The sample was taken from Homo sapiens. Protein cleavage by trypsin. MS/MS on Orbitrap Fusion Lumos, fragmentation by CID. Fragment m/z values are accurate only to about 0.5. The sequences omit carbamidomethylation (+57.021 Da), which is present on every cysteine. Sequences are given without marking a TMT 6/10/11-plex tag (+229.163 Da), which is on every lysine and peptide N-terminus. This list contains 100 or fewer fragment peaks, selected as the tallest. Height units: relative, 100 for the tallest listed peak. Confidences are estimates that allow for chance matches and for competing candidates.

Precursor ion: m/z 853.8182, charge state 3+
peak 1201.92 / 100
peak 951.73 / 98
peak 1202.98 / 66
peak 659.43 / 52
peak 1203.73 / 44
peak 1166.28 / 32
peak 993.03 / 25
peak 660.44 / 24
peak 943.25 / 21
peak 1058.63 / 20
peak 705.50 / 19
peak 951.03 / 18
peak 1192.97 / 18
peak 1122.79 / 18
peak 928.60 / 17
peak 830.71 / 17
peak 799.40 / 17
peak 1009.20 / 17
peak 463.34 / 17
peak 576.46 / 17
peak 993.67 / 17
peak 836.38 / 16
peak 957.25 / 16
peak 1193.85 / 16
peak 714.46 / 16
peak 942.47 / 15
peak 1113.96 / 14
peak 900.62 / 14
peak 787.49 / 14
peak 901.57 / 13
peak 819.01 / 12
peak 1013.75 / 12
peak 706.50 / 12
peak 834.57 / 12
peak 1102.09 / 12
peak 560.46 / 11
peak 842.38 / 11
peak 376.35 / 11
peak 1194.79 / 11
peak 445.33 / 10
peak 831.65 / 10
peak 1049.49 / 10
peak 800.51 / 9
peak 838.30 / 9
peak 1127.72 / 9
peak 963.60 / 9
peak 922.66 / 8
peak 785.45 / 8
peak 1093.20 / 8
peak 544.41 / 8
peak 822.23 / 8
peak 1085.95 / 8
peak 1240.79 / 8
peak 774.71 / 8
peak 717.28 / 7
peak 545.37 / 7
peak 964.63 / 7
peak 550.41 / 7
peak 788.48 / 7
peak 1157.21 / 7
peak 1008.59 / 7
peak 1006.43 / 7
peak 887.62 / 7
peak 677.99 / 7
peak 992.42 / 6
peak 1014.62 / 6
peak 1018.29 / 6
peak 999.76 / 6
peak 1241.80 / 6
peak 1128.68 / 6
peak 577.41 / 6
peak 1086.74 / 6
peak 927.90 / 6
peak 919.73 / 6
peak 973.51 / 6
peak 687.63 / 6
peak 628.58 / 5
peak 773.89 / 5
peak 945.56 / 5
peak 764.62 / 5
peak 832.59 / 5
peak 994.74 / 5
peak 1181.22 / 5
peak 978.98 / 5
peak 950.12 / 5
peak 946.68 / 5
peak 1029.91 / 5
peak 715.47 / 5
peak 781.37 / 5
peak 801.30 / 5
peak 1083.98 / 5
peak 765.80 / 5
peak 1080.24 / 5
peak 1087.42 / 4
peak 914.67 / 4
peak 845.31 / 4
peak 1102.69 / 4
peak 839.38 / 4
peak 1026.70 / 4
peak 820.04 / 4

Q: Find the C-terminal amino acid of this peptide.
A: K, that is, lysine.

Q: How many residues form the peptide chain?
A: The peptide has 18 residues.

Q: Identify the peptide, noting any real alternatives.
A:
1. SQVDQLLNISLREEELSK, probability 0.99

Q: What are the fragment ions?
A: 376.35 = y(1); 445.33 = b(2); 463.34 = y(2); 544.41 = b(3); 560.46 = y(7)(2+); 576.46 = y(3); 577.41 = y(3)+i; 659.43 = b(4); 705.50 = y(4); 706.50 = y(4)+i; 787.49 = b(5); 788.48 = b(5)+i; 799.40 = b(12)(2+); 830.71 = y(12)(2+); 834.57 = y(5); 900.62 = b(6); 945.56 = y(6)-H2O; 951.03 = y(14)(2+); 963.60 = y(6); 1008.59 = y(15)(2+); 1013.75 = b(7); 1014.62 = b(7)+i; 1127.72 = b(8); 1128.68 = b(8)+i; 1240.79 = b(9); 1241.80 = b(9)+i

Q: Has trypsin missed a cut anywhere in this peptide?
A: 1: after R12.

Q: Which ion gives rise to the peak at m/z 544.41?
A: m/z 544.41 is labelled b(3), which refers to the first 3 residues (SQV), charge 1+.

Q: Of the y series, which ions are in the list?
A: y1, y2, y3, y4, y5, y6, y7, y12, y14 and y15.